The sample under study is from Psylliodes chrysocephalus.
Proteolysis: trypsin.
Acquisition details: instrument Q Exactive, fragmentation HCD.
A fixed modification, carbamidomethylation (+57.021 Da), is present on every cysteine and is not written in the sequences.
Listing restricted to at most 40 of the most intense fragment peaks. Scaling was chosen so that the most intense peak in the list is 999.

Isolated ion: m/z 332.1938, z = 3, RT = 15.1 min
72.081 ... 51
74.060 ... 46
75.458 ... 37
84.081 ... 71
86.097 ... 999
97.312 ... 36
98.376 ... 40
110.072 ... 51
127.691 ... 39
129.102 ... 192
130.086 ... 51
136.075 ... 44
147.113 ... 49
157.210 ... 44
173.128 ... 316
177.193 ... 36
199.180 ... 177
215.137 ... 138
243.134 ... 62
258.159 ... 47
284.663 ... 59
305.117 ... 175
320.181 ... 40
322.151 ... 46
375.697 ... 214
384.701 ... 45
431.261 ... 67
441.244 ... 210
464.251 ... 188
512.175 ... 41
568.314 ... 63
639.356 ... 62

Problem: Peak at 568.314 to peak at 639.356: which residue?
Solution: The gap amounts to 71.042; the matching residue is alanine (A) at residue mass 71.037.

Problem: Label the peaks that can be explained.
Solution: 147.113 y1 +K, 74.060 y1^2+, 431.261 y4 +ANV, 568.314 y5 +H, 284.663 y5^2+, 639.356 y6 +A, 320.181 y6^2+, 384.701 y7^2+ +E, 441.244 y8^2+ +I, 129.102 y1-H2O, 130.086 y1-NH3, 375.697 y7-H2O^2+, 199.180 a2, 215.137 IE-CO internal, 243.134 IE internal, 72.081 imm. V, 84.081 imm. K-NH3, 86.097 imm. L/I, 110.072 imm. H

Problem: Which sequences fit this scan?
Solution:
#1 IIEAHANVK (99%)

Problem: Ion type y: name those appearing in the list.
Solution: y1, y4, y5, y6, y7 and y8.